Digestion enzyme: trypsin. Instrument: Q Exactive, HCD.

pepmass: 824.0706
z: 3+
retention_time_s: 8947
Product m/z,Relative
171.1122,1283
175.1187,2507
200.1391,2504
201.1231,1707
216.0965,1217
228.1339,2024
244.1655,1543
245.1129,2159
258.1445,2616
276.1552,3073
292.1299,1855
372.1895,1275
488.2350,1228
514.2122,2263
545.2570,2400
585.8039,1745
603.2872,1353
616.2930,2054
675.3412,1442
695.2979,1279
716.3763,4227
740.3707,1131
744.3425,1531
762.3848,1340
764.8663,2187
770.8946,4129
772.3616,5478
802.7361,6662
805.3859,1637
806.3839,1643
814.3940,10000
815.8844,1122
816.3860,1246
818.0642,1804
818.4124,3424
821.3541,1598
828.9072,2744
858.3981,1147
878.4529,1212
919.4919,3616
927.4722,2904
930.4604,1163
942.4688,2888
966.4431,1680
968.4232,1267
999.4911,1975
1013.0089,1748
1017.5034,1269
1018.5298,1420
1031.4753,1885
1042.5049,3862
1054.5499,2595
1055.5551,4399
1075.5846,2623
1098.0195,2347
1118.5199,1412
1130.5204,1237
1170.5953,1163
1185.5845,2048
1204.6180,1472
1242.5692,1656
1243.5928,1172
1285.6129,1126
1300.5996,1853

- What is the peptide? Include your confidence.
  M(ox)LRGELPEGWDKDLPTAGPDEK
Confidence: 99%

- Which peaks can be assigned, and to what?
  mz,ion
258.1445,y(2)-H2O
276.1552,y(2)
488.2350,y(4)
545.2570,y(5)
585.8039,y(11) 2+
603.2872,b(5)
616.2930,y(6)
716.3763,b(6)
764.8663,y(14) 2+
772.3616,b(13) 2+
802.7361,prec-CH4SO 3+
814.3940,y(8)
818.0642,prec-H2O 3+
828.9072,b(14) 2+
927.4722,y(9)
942.4688,b(8)
999.4911,b(9)
1042.5049,y(10)
1098.0195,b(20) 2+
1170.5953,y(11)
1285.6129,y(12)
1300.5996,b(11)